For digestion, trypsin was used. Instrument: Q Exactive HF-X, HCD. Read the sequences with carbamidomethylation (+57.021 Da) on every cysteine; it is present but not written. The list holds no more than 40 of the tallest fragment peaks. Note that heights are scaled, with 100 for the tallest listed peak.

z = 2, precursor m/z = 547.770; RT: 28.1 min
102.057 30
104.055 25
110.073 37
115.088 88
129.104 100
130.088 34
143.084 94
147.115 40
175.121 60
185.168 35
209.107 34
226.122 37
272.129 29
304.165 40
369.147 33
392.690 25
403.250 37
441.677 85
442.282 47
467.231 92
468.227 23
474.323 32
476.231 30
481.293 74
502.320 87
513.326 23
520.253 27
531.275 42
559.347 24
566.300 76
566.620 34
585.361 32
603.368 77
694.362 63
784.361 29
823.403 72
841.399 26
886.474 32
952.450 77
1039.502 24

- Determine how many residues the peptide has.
  Peptide length = 9 residues.

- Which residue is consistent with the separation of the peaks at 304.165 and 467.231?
  The peaks are 163.066 apart, matching tyrosine (Y) with residue mass 163.063.

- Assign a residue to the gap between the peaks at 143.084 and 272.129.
  Observed difference: 129.045. Matching residue: glutamate (E). Residue mass: 129.043.

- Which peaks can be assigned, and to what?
  102.057 imm. E, 115.088 a2, 143.084 b2, 175.121 y1, 272.129 b3, 304.165 y2, 467.231 y3, 566.300 y4, 694.362 y5, 823.403 y6, 952.450 y7

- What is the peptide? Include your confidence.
  AAEEQVYER
Estimated confidence: 0.99

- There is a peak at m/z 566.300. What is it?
  m/z 566.300 is due to y4, that is, the last 4 residues (VYER), charge 1+.

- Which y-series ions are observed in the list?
  y1, y2, y3, y4, y5, y6 and y7.

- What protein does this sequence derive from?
  UvrABC system protein C (uvrC, A0AAW9JQI7, Carnobacterium maltaromaticum), residues 210 to 218.

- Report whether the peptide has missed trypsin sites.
  No.